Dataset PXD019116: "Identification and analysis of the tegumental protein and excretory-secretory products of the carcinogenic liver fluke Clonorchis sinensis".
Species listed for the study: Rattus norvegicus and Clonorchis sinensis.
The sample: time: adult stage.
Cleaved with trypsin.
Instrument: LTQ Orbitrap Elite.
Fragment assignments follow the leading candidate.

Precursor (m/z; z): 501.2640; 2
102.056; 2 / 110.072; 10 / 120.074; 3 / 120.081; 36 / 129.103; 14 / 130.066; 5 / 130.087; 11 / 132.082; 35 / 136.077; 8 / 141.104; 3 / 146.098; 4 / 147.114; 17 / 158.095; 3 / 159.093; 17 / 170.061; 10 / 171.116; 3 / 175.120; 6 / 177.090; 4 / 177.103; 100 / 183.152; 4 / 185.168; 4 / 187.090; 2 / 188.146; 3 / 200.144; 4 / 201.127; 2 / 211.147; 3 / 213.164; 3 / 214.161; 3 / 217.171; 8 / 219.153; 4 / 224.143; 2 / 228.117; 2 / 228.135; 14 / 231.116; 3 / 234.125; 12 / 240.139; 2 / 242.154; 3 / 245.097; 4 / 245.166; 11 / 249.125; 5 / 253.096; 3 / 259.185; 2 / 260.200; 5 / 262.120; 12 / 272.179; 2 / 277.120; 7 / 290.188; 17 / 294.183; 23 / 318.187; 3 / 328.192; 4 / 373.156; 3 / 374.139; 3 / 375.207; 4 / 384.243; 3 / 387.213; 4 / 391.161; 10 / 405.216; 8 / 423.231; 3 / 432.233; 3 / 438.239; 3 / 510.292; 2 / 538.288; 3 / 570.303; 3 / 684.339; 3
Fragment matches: 147.114 (y1 +K), 294.183 (y2 +F), 423.231 (y3 +E), 570.303 (y4 +F), 684.339 (y5 +N), 318.187 (b3 +GFL), 432.233 (b4 +N), 129.103 (y1-H2O), 130.087 (y1-NH3), 405.216 (y3-H2O), 187.090 (b2-H2O), 177.103 (a2), 290.188 (a3), 375.207 (internal FLN), 102.056 (immonium E), 120.081 (immonium F)
Leading candidate: GFLNFEFK
How sure: 0.95
Lower-ranked matches: none
Modifications: none
Elemental formula: C50H68N10O12
Matched intensity: 48%
Backbone bonds with an ion: 5 of 7
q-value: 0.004
Protein: Voltage-dependent anion channel protein 2 (CLF_102045, H2KPI5)
Location: 23-30
Protein's organism: Clonorchis sinensis
Order taken from the database: G1-L3